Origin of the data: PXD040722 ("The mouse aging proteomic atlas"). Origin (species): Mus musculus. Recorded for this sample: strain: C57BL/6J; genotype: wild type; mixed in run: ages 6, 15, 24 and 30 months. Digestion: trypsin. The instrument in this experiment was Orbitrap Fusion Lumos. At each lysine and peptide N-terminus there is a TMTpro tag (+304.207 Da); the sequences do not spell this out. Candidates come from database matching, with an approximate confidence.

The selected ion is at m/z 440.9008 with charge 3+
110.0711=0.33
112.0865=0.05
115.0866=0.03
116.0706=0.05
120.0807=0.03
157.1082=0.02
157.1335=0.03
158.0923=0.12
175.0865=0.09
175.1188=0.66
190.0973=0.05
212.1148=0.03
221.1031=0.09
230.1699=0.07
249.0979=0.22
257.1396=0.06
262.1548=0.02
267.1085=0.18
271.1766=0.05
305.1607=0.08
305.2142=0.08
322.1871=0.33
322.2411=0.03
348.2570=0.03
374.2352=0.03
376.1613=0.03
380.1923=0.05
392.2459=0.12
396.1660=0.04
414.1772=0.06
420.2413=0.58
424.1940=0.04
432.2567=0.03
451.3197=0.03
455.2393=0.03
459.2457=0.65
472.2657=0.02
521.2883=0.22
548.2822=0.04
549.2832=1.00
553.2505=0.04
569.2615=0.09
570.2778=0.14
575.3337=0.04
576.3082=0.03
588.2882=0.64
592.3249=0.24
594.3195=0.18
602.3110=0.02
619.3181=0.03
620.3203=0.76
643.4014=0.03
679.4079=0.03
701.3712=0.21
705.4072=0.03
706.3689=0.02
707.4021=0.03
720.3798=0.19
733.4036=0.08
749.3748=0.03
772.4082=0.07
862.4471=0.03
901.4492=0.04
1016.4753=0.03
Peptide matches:
1) DEAIEHFR	99%
PTMs: only the fixed ones; Calculated mass: 1319.6795 Da; Intensity explained: 81%; Cleavages seen: 7 of 7; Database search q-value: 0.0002; Observed mass: 1319.681 Da
Ions assigned:
mz,ion
549.2832,b2+
620.3203,b3+
175.1188,y1+
459.2457,y3+
588.2882,y4+
420.2413,b1+
322.1871,y2+
110.0711,imm(H)
592.3249,a3+
521.2883,a2+
249.0979,internal EH-H2O
701.3712,y5+
267.1085,internal EH
570.2778,y4-H2O+
392.2459,a1+
158.0923,y1-NH3+
733.4036,b4+
305.2142,whole tag
305.1607,y2-NH3+
772.4082,y6+
414.1772,internal EHF
380.1923,internal IEH
112.0865,imm(R-NH3)
396.1660,internal EHF-H2O
901.4492,y7+
120.0807,imm(F)
862.4471,b5+
705.4072,a4+
602.3110,b3-H2O+
157.1082,y1-H2O+